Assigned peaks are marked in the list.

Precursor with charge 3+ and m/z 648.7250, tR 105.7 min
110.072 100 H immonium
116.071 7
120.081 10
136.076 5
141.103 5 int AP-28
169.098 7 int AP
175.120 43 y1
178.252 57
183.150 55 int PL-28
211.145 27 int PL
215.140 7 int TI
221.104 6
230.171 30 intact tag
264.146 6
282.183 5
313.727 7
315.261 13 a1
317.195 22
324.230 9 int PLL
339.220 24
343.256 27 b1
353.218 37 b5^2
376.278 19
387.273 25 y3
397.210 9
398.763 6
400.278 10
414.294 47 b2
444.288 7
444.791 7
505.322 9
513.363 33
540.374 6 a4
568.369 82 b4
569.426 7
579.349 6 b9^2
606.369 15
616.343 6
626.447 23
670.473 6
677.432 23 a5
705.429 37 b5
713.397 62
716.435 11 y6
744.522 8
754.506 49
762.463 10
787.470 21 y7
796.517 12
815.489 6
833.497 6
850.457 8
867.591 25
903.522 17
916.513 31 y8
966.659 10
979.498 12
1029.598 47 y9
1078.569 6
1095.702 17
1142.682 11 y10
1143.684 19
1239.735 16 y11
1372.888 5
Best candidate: (tmt)-IAPGHPLLEATIDLVR (confidence 99%)
Modified residues: a TMT 6/10/11-plex tag on the N-terminus
Elemental formula: C86[13C]4H151N22[15N]O24
Precursor error: +6.4 ppm
Cleavages seen: 11 of 15
From protein: Helicase domain protein (Dhaf_0637, B8FV56)
Location: 792-807
Species: Desulfitobacterium hafniense
Neutral mass: 1943.153 Da
Cleavage: one end was not made by the enzyme
Order not fixed by the main ion series: P3-G4, T11-D13, L14-V15

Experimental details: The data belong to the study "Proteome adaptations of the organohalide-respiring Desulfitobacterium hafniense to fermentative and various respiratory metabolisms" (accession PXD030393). The biological material was derived from Desulfitobacterium hafniense DCB-2. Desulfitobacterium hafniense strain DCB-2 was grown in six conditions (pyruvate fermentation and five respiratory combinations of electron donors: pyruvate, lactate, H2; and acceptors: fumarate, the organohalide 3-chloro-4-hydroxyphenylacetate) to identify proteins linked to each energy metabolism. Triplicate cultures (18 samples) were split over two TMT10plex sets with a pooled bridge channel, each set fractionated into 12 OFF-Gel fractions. Recorded for this sample: strain: DCB-2; material: cells; extract: OFF-Gel peptide fraction; fraction: 05. Protease for the digest: trypsin. MS/MS on Orbitrap Fusion Lumos, fragmentation by HCD.